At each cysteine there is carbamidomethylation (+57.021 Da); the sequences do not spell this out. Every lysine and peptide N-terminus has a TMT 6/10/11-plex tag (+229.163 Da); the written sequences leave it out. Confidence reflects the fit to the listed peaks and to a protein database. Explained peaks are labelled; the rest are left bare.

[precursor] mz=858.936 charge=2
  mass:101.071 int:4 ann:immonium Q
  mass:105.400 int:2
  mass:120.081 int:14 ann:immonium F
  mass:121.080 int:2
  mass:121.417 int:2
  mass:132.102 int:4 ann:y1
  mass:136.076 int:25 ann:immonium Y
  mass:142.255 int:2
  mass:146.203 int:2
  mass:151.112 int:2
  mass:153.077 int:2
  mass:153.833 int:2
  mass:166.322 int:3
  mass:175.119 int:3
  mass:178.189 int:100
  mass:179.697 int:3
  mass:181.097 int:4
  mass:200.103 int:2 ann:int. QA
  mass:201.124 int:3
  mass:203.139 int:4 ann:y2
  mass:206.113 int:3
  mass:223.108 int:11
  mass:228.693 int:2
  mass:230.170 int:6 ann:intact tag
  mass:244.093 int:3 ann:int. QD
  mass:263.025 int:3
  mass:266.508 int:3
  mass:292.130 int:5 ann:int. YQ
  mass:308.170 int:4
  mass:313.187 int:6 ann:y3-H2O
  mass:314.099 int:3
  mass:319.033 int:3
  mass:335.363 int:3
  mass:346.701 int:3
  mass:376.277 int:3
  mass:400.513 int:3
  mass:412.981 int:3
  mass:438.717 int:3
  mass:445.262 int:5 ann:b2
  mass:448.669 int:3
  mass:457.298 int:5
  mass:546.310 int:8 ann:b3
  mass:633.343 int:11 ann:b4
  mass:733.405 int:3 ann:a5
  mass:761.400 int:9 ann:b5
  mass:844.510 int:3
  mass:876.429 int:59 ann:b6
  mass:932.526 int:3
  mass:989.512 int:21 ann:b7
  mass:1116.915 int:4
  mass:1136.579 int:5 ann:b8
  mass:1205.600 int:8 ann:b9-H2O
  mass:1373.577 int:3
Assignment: SQTSQDLFSYQAL, probability 0.99
Modified residues: only the fixed ones; Formula: C73[13C]4H118N17[15N]O26; Calculated mass: 1715.8569 Da; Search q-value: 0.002; Protein: Sorbin and SH3 domain-containing protein 1 (SORBS1, Q9BX66); Observed mass: 1715.857 Da

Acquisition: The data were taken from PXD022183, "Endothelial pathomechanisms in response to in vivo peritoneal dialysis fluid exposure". The sample was sourced from Homo sapiens. Cleavage enzyme: trypsin. Measured on Q Exactive (HCD).